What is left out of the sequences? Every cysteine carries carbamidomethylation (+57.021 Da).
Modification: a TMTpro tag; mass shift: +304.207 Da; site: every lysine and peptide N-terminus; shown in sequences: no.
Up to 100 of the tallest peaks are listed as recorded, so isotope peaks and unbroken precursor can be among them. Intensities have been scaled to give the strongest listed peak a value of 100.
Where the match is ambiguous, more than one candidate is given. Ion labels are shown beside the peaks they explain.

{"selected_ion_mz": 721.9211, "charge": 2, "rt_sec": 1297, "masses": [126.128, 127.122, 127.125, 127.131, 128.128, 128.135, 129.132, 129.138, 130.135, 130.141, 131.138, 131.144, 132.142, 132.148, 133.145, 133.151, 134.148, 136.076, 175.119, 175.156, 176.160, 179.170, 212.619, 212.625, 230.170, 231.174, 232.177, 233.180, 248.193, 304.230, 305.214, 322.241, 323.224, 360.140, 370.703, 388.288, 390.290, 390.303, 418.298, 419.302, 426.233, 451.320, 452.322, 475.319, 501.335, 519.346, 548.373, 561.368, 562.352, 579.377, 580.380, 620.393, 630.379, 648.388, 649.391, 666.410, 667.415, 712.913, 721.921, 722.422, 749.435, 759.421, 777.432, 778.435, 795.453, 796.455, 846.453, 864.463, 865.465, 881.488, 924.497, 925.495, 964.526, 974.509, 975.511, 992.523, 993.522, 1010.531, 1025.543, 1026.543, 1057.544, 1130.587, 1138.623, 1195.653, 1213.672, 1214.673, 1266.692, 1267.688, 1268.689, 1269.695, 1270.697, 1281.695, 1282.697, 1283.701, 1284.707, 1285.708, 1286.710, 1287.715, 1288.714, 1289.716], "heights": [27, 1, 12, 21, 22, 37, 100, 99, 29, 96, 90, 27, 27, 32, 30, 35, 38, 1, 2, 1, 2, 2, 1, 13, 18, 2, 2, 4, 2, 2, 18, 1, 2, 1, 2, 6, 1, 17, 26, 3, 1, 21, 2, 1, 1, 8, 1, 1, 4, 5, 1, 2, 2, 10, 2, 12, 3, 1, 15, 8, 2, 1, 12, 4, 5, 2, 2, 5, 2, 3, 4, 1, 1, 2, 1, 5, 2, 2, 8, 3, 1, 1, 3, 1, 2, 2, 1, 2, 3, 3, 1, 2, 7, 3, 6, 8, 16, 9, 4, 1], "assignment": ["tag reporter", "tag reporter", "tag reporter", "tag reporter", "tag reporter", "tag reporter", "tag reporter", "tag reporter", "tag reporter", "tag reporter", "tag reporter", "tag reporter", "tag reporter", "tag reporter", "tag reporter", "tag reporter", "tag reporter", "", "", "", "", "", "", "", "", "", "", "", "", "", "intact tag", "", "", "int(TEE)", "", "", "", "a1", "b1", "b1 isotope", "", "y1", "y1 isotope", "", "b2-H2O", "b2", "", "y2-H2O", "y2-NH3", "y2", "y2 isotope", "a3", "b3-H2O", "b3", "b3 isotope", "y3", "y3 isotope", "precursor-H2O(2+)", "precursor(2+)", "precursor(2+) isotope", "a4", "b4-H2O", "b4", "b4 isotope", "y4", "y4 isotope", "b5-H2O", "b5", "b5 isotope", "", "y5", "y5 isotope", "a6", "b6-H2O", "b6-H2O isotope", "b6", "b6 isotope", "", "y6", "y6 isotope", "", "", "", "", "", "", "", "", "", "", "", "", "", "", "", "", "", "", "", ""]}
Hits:
1) LTEESQK	0.99
Mods: only the fixed ones
Formula: C50[13C]14H109N11[15N]4O21
Precursor mass error: +0.2 ppm
Cleavages seen: 6 of 6
Observed mass: 1441.828 Da
Order not shown by the fragments: none

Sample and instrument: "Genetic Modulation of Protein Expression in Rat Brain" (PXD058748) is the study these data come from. Organism of origin: Rattus norvegicus. Conditions of this sample: material: whole brain. Protease: trypsin. These are HCD spectra acquired on Orbitrap Fusion.